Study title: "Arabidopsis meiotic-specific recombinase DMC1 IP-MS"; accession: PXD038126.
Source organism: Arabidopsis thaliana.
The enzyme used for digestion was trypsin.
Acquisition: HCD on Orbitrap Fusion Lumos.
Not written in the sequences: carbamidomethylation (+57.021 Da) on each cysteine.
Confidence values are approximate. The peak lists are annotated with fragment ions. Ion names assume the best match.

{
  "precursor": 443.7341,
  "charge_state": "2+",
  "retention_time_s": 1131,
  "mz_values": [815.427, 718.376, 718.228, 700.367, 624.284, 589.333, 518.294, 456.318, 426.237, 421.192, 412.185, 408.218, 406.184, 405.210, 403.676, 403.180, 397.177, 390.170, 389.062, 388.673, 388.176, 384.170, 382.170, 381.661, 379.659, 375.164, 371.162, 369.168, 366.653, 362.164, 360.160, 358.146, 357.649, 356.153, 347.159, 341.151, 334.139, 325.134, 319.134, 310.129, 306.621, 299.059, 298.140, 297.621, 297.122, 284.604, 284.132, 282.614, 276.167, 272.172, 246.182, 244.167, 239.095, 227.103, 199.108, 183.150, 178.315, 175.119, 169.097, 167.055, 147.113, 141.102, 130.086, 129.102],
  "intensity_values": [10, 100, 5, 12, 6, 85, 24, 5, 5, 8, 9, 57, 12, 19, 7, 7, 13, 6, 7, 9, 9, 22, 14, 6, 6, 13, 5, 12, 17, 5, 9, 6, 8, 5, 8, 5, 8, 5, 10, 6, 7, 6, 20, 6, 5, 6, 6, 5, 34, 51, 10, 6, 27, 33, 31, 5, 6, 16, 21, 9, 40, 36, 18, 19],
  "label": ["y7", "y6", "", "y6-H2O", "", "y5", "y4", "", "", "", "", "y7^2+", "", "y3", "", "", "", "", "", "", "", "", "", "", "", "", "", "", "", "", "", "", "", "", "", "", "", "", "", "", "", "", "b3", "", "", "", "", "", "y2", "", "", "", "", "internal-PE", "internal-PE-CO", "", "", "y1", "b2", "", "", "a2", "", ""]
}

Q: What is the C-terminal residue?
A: Arginine (R).

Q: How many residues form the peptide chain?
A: The peptide is 8 residues long.

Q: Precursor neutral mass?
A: Taking the proton mass 1.00728 off the m/z and then multiplying by 2 gives 885.454 Da.

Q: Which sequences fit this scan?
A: APEAIETR
Conf.: confident, 99%
Lower-ranked matches: n/a